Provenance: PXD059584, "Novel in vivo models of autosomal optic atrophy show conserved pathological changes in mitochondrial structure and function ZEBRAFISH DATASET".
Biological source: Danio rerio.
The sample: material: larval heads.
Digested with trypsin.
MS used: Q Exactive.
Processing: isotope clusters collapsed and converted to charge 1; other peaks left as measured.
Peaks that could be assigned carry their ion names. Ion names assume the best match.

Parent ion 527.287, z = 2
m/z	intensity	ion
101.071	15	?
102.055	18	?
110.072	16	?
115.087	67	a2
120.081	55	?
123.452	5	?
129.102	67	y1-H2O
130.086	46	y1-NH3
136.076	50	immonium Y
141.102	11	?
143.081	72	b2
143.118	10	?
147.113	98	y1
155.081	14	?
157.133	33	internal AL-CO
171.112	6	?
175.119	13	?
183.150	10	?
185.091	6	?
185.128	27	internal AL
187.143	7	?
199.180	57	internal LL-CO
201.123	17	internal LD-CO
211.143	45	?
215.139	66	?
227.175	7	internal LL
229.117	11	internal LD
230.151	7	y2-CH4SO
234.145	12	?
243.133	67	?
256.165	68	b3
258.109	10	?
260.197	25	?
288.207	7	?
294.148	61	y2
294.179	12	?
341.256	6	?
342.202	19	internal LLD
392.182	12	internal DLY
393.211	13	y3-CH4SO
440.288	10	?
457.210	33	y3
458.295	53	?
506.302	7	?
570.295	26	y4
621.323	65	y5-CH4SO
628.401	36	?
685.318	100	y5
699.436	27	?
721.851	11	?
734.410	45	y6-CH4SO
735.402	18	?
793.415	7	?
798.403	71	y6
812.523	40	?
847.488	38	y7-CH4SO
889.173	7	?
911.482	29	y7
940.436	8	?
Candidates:
1) AALLDLYM[Oxidation]K - 0.99
Theoretical neutral mass: 1052.5576 Da
Explained intensity: 63%
Bond coverage: 7 of 8
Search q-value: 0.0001
Source protein: Stalled ribosome sensor GCN1 (gcn1, A0AC58G8S1)
Location: 223-231
Species: Danio rerio